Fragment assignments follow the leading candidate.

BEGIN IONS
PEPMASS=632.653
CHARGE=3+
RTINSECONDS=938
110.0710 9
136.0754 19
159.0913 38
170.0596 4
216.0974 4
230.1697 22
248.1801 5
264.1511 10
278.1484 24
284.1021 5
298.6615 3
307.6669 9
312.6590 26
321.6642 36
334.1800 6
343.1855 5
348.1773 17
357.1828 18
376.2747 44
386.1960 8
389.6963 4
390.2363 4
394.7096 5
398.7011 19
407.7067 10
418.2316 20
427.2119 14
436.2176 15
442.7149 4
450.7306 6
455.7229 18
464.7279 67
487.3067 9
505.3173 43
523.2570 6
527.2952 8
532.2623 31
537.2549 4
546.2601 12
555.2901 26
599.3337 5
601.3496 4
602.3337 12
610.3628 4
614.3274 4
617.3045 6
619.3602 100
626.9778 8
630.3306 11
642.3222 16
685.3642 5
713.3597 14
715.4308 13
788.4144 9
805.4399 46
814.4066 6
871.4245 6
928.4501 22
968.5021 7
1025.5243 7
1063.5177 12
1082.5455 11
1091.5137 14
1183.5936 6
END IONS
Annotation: immonium H at 110.0710 | immonium Y at 136.0754 | immonium W at 159.0913 | TGG internal at 216.0974 | whole tag at 230.1697 | b3++ at 278.1484 | b4-H2O++ at 312.6590 | b4++ at 321.6642 | b5-H2O++ at 348.1773 | b5++ at 357.1828 | y1+ at 376.2747 | a2+ at 390.2363 | y4-NH3++ at 394.7096 | b6-H2O++ at 398.7011 | b6++ at 407.7067 | b2+ at 418.2316 | b7-H2O++ at 427.2119 | b7++ at 436.2176 | b8-H2O++ at 455.7229 | b8++ at 464.7279 | y2-H2O+ at 487.3067 | y2+ at 505.3173 | a3+ at 527.2952 | b9-H2O++ at 537.2549 | b9++ at 546.2601 | b3+ at 555.2901 | y3-H2O+ at 601.3496 | y3-NH3+ at 602.3337 | a4+ at 614.3274 | y3+ at 619.3602 | p-NH3+++ at 626.9778 | b4+ at 642.3222 | a5+ at 685.3642 | b5+ at 713.3597 | y4-NH3+ at 788.4144 | y4+ at 805.4399 | b6+ at 814.4066 | b7+ at 871.4245 | b8+ at 928.4501 | y5+ at 968.5021 | y6+ at 1025.5243 | a9+ at 1063.5177 | y7+ at 1082.5455 | b9+ at 1091.5137 | y8+ at 1183.5936
Assignment: (tmt)-GMHSATGGYWNEK(tmt) [99%]
Matched intensity: 85%; Backbone bonds with an ion: 11 of 12; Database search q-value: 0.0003; From protein: Putative dynein light chain protein (CTHT_0045940, G0S9H8); Location: 108-120; Taxon: Chaetomium thermophilum; Order not shown by the fragments: G1-M2

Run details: Organism: Thermochaetoides thermophila. The sample: strain: CGMCC 3.17990; material: mycelium; medium: CCM medium; time: 3 days growth; temperature: 30, 50 and 55 °C mixed in one TMT set; fraction: 7. The protease used was trypsin. Fragmentation: HCD; instrument: Q Exactive Plus.